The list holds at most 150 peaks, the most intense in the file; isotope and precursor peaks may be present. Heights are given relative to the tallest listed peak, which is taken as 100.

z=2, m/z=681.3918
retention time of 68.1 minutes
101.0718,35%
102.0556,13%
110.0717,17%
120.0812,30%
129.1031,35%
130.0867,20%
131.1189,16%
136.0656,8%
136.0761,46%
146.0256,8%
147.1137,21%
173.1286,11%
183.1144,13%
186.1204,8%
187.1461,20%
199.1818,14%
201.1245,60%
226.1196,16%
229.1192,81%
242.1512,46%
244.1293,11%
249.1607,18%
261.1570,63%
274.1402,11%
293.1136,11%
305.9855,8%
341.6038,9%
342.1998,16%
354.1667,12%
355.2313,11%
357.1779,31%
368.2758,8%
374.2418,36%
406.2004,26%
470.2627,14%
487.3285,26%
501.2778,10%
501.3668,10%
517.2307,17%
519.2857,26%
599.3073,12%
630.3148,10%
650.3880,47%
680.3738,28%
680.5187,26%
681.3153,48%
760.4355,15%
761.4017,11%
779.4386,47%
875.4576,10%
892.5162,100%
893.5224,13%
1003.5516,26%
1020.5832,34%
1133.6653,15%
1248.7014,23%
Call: IDIQLEYLINK
ID confidence: almost certain
Modifications: none; Calculated mass: 1360.7602 Da; Backbone bonds with an ion: 10 of 10; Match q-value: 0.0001; From protein: Ribonuclease P protein component, mitochondrial (RPM2, Q02773); Position in protein: 957-967; Organism: Saccharomyces cerevisiae; Observed mass: 1360.769 Da
Fragment matches:
ion	m/z
y7	892.5162
b2	229.1192
y2	261.1570
a2	201.1245
y5	650.3880
y6	779.4386
int. IQ	242.1512
immonium Y	136.0761
y3	374.2418
y1-H2O	129.1031
immonium Q	101.0718
y8	1020.5832
int. DIQ	357.1779
y8-NH3	1003.5516
y4	487.3285
int. LEYL	519.2857
int. LEY	406.2004
y10	1248.7014
y1	147.1137
y1-NH3	130.0867
b3	342.1998
y9	1133.6653
b4	470.2627
immonium E	102.0556
y7 13C	893.5224
y2-NH3	244.1293
int. EY	293.1136
b7	875.4576

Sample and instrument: Species of origin: Saccharomyces cerevisiae. Proteolytic enzyme: trypsin. Peptide fragmentation: HCD.